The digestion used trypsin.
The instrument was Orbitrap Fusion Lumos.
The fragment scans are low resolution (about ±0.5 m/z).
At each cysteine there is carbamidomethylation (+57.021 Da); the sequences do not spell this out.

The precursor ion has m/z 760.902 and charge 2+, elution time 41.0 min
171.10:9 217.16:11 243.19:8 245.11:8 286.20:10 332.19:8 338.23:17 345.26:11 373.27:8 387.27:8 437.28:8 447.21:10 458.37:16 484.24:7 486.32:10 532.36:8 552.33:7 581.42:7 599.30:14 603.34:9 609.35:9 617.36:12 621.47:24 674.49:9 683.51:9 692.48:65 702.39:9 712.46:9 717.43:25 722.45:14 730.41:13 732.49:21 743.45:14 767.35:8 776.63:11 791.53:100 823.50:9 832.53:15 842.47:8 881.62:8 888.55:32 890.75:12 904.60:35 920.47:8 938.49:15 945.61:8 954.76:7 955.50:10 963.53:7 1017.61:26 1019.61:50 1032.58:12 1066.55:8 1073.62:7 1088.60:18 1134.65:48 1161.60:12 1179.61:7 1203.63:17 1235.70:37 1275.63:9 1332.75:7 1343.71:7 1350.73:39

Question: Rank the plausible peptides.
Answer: GLDTDDIVAYLGIR - confident, 99%

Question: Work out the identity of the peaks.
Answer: [(345.26, "y3"), (458.37, "y4"), (621.47, "y5"), (692.48, "y6"), (791.53, "y7"), (904.60, "y8"), (1019.61, "y9"), (1134.65, "y10"), (1235.70, "y11"), (1350.73, "y12"), (732.49, "y13++"), (171.10, "b2"), (286.20, "b3"), (387.27, "b4"), (617.36, "b6"), (730.41, "b7"), (603.34, "y5-H2O"), (674.49, "y6-H2O"), (1332.75, "y12-H2O"), (484.24, "b5-H2O"), (599.30, "b6-H2O"), (712.46, "b7-H2O"), (702.39, "a7")]